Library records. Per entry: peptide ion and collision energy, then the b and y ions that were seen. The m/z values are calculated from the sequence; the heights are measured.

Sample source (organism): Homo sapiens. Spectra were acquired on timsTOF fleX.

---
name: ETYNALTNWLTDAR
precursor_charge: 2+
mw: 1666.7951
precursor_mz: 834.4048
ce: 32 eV
mz: [394.161,462.231,508.204,579.241,692.325,761.394,875.437,976.485,1089.569,1093.495]
relInt: [999,466,613,972,506,493,373,599,293,533]
annotation: ["b3","y4","b4","b5","b6","y6","y7","y8","y9","b9"]

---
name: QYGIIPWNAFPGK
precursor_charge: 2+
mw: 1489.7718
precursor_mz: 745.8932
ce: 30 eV
mz: [301.187,462.235,575.319,819.415,916.468,1029.552,1199.657]
relInt: [261,423,89,207,999,280,290]
annotation: ["y3","b4","b5","y7","y8","y9","y11"]

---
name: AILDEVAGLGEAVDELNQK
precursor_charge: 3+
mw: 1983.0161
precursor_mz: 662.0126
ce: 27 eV
mz: [389.214,502.298,542.282,551.772,608.314,631.341,712.388,721.878,746.368,769.409,845.436,882.493,916.473,1045.516,1102.537,1139.594,1272.643]
relInt: [719,233,327,579,738,233,401,532,999,205,476,738,616,187,458,514,476]
annotation: ["y3","y4","b5","y10²⁺","y11²⁺","y5","b7","y14²⁺","y6","b8","y7","b9","y8","y9","y10","b12","y12"]

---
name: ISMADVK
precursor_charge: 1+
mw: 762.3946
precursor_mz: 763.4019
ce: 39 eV
mz: [246.181,361.208,403.201,432.245,518.228,563.286,617.296,650.318]
relInt: [567,864,648,999,513,522,513,450]
annotation: ["y2","y3","b4","y4","b5","y5","b6","y6"]

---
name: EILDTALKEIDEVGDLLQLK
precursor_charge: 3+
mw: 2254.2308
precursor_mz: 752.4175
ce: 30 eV
mz: [388.255,685.856,786.472,877.957,885.540,1007.059]
relInt: [294,568,509,676,284,999]
annotation: ["y3","b12²⁺","y7","b16²⁺","y8","y18²⁺"]

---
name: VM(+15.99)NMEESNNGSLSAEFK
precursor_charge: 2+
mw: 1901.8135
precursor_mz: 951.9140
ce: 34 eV
mz: [621.237,750.280,952.473,1066.516,1153.548,1282.591,1656.717]
relInt: [724,854,999,970,536,449,883]
annotation: ["b5","b6","y9","y10","y11","y12","y15"]

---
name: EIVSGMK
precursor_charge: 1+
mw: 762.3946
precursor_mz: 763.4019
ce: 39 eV
mz: [278.153,335.175,422.207,429.234,486.256,521.275,617.296,634.359]
relInt: [813,796,872,110,677,635,372,999]
annotation: ["y2","y3","y4","b4","b5","y5","b6","y6"]